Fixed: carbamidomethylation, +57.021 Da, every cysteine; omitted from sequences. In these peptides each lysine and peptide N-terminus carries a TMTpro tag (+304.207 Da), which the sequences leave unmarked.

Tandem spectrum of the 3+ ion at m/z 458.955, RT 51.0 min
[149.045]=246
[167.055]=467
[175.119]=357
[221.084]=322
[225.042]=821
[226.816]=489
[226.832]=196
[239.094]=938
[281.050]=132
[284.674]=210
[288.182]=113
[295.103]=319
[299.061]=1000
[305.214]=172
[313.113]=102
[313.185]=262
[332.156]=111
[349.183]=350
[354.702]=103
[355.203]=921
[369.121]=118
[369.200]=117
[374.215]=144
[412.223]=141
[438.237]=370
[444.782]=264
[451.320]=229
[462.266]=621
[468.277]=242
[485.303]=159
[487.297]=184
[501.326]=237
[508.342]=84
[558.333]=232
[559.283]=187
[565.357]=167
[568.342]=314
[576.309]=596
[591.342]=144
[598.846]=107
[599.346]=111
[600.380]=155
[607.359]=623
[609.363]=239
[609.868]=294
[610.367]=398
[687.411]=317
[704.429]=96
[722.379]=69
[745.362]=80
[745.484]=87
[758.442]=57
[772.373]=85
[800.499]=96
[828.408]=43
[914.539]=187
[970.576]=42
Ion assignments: y1 (175.119), b2(2+) (288.182), tag ion (305.214), y3 (374.215), b5(2+) (444.782), y4 (487.297), b6(2+) (501.326), b2-NH3 (558.333), b7(2+) (565.357), y5 (600.380), y6 (687.411), b4-NH3 (758.442), y7 (800.499), y8 (914.539)
Plausible peptides:
- RNLSLLQAR	high, 99%
PTMs: only the fixed ones
Elemental formula: C53[13C]7H108N18[15N]2O16
Monoisotopic mass: 1373.8428 Da
Share of listed intensity explained: 18%
Observed mass: 1373.843 Da

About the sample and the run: Proteolysis: trypsin. Spectrometer: Orbitrap Fusion Lumos.